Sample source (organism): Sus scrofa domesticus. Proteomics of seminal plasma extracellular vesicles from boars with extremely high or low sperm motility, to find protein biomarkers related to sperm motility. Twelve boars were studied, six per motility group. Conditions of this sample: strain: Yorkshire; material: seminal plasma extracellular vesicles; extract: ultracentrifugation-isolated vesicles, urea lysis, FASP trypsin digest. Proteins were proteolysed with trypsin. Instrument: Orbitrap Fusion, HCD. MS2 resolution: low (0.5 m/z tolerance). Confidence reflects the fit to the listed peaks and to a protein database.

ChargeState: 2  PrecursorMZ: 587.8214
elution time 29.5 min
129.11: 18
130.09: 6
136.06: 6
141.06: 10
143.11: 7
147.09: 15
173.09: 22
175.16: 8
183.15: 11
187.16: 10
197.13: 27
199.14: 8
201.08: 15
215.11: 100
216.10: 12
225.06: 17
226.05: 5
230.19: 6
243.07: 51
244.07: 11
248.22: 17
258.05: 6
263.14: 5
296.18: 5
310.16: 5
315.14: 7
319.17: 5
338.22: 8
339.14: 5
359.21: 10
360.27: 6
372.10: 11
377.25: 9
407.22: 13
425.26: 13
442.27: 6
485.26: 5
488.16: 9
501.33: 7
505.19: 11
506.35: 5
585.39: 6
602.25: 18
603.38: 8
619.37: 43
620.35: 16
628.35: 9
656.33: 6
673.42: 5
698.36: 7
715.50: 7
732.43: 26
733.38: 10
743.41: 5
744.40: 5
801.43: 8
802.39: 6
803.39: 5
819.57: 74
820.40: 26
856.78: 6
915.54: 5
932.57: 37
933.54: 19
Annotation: 147.09: y1 | 248.22: y2 | 377.25: y3 | 505.19: y4 | 619.37: y5 | 310.16: y5++ | 732.43: y6 | 819.57: y7 | 932.57: y8 | 243.07: b2 | 129.11: y1-H2O | 230.19: y2-H2O | 359.21: y3-H2O | 715.50: y6-NH3 | 801.43: y7-H2O | 915.54: y8-NH3 | 338.22: b3-H2O | 425.26: b4-H2O | 215.11: a2 | 620.35: y5 isotope | 733.38: y6 isotope | 820.40: y7 isotope | 933.54: y8 isotope
Putative IDs: {"ELLSINQETK": 0.99}
Modified residues: none | Chemical formula: C50H87N13O19 | Intensity explained: 60% | Backbone bonds with an ion: 8 of 9 | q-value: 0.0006 | Observed mass: 1173.628 Da | Stretches of unproven order: E1-L2